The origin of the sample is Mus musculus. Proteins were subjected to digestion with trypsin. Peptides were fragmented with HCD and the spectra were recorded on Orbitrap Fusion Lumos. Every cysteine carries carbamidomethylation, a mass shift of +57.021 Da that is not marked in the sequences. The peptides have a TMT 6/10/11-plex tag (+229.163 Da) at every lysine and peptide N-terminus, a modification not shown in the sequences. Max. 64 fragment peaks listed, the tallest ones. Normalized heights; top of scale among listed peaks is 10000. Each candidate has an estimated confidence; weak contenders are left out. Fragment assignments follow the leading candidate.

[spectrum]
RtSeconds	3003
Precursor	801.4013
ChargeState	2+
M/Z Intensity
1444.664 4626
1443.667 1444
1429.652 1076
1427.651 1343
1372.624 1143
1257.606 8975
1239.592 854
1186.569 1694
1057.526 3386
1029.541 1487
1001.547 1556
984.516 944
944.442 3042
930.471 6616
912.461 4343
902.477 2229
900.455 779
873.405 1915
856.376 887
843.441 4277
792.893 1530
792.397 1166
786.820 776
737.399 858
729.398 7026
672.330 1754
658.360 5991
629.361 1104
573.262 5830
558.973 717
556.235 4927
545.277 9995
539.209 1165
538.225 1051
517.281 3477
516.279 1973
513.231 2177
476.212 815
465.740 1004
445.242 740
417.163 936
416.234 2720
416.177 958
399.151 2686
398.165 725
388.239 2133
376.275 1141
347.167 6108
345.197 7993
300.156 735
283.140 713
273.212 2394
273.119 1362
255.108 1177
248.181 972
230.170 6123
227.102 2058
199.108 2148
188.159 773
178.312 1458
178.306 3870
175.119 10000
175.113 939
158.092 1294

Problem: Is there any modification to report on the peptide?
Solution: No, none.

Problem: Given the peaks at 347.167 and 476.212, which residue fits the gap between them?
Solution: That is a gap of 129.045, so it matches glutamate (E) (residue mass 129.043).

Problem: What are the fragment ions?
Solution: y1-NH3 = 158.092, y1 = 175.119, internal-PE-CO = 199.108, internal-PE = 227.102, cleaved tag = 230.170, y2-NH3 = 273.119, b1 = 345.197, y3 = 347.167, a2 = 388.239, internal-PEGD = 399.151, b2 = 416.234, y4 = 476.212, a3 = 517.281, b3 = 545.277, y5-NH3 = 556.235, y5 = 573.262, b4 = 658.360, y6 = 672.330, b5 = 729.398, parent-H2O++ = 792.397, parent-NH3++ = 792.893, b6 = 843.441, y8-NH3 = 856.376, y8 = 873.405, a7 = 902.477, b7-H2O = 912.461, b7 = 930.471, y9 = 944.442, a8 = 1001.547, b8 = 1029.541, y10 = 1057.526, y11 = 1186.569, y12-H2O = 1239.592, y12 = 1257.606

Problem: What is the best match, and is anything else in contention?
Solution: DAELANSVPEGDR [almost certain, 99%]

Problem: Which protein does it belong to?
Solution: Trehalase (Treh, Q9JLT2), residues 290 to 302.

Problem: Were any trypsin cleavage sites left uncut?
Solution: It has none.

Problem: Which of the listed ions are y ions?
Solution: y1, y3, y4, y5, y6, y8, y9, y10, y11 and y12.